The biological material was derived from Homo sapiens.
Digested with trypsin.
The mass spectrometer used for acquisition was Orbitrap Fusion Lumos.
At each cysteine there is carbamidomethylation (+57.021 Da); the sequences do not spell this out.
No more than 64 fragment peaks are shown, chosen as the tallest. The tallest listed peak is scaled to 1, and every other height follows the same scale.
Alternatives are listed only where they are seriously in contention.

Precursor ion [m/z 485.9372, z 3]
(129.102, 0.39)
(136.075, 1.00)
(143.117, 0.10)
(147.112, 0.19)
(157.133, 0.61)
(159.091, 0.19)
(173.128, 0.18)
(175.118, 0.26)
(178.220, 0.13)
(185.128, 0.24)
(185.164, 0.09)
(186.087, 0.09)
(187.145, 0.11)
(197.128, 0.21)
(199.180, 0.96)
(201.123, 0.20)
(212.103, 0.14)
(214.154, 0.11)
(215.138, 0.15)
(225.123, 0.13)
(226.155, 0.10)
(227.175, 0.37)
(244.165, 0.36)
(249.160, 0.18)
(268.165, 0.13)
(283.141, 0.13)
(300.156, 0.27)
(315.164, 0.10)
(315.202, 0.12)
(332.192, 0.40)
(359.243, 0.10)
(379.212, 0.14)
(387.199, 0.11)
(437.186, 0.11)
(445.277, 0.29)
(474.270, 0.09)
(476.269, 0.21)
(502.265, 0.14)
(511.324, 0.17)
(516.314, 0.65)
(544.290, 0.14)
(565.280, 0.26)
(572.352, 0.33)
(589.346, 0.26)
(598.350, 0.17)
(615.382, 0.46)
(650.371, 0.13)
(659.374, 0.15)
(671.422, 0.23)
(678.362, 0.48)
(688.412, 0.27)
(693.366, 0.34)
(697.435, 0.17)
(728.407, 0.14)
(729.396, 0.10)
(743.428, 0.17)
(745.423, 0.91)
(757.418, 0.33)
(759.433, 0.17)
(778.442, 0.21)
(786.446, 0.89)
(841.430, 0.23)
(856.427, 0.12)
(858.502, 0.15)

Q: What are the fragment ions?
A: 147.112: y1 | 332.192: y3 | 445.277: y4 | 516.314: y5 | 615.382: y6 | 778.442: y7 | 565.280: b4 | 283.141: b4 2+ | 678.362: b5 | 841.430: b6 | 129.102: y1-H2O | 315.164: y3-NH3 | 598.350: y6-NH3 | 650.371: a5 | 728.407: precursor 2+ | 437.186: LYC internal | 136.075: immonium Y

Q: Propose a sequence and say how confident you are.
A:
- KLYCIYVAIGQK (confident)

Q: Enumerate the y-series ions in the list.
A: y1, y3, y4, y5, y6 and y7.

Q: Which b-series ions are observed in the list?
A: b4, b5 and b6.

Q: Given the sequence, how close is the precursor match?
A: The calculated value is m/z 485.9391, and the resulting error is -4.0 ppm.